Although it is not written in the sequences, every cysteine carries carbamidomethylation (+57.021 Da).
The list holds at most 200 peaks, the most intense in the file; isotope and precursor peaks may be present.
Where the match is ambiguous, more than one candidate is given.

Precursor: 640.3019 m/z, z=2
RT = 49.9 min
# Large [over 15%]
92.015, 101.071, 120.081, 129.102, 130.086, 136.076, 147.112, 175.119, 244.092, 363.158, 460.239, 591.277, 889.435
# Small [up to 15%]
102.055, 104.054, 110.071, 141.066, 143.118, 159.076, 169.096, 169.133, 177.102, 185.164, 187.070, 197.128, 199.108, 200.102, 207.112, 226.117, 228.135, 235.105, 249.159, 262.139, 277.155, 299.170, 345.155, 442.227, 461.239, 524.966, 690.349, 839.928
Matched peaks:
147.112,y1 +K
262.139,y2 +D
460.239,y4 +PT
591.277,y5 +M
690.349,y6 +V
889.435,y8 +AQ
187.070,b2 +AD
244.092,b3 +G
129.102,y1-H2O
130.086,y1-NH3
442.227,y4-H2O
159.076,a2
199.108,internal-PT
200.102,internal-AQ
228.135,internal-QV
299.170,internal-AQV
101.071,imm. Q
104.054,imm. M
120.081,imm. F
461.239,y4 isotope
ID: ADGFAQVMPTDK 0.99
Molecular formula: C55H86N14O19S
Bonds covered: 8 of 11
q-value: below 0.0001
From protein: Plasma membrane ATPase (PANT1444_LOCUS19068, A0A7S0I0Q1)
Measured neutral mass: 1278.589 Da

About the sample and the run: Source species: Phaeocystis antarctica. The study examines how the Antarctic haptophyte Phaeocystis antarctica responds to a matrix of iron and vitamin B12 conditions, testing whether it requires B12. Cultures were analysed by label-free shotgun proteomics with proteogenomics, which detected a B12-independent methionine synthase fusion protein (MetE-fusion). The digesting enzyme was trypsin. MS used: Q Exactive.